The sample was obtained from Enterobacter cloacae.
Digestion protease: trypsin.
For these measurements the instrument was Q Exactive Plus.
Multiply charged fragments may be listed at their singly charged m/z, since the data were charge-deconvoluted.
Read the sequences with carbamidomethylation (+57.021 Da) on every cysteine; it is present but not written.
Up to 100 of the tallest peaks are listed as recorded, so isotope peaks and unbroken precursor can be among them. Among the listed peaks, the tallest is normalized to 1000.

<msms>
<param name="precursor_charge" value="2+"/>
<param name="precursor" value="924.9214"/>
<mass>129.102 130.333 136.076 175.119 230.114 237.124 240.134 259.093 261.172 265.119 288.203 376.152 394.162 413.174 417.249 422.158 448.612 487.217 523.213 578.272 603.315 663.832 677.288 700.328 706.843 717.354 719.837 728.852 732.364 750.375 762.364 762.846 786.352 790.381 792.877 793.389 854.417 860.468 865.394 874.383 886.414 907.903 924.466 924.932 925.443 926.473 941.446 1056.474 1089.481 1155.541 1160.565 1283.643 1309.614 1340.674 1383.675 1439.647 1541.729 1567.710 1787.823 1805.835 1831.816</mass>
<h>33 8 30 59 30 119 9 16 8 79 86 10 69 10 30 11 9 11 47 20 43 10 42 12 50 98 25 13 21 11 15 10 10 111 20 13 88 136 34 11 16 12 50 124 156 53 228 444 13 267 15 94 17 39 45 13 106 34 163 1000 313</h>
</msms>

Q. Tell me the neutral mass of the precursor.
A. The value is 1847.828 Da, the product of (m/z − 1.00728) and 2.

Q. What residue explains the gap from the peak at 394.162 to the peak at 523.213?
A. Observed 129.051, residue mass 129.043, matched to glutamate (E).

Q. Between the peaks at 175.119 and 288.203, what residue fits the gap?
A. The step is 113.084; leucine or isoleucine (L/I) has residue mass 113.084 and matches it.

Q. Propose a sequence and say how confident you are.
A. TYEEK(carb)VDSHNGEELR
Conf.: 0.90

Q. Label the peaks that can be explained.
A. [(175.119, "y1 +R"), (288.203, "y2 +L"), (417.249, "y3 +E"), (603.315, "y5 +GE"), (717.354, "y6 +N"), (854.417, "y7 +H"), (941.446, "y8 +S"), (1056.474, "y9 +D"), (1155.541, "y10 +V"), (578.272, "y10++"), (663.832, "y11++ +K(carb)"), (792.877, "y13++ +EE"), (874.383, "y14++ +Y"), (265.119, "b2 +TY"), (394.162, "b3 +E"), (523.213, "b4 +E"), (793.389, "b6 +K(carb)V"), (700.328, "y6-NH3"), (1309.614, "y11-NH3"), (719.837, "y12-NH3++"), (1567.710, "y13-NH3"), (865.394, "y14-H2O++"), (376.152, "b3-H2O"), (677.288, "b5-NH3"), (237.124, "a2"), (924.932, "parent++"), (259.093, "int EE"), (422.158, "int YEE"), (136.076, "imm(Y)"), (925.443, "parent++ isotope")]

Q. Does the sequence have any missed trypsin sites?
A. None present.

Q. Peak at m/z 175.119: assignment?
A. m/z 175.119, ion y1, the last residue (R), charge 1+.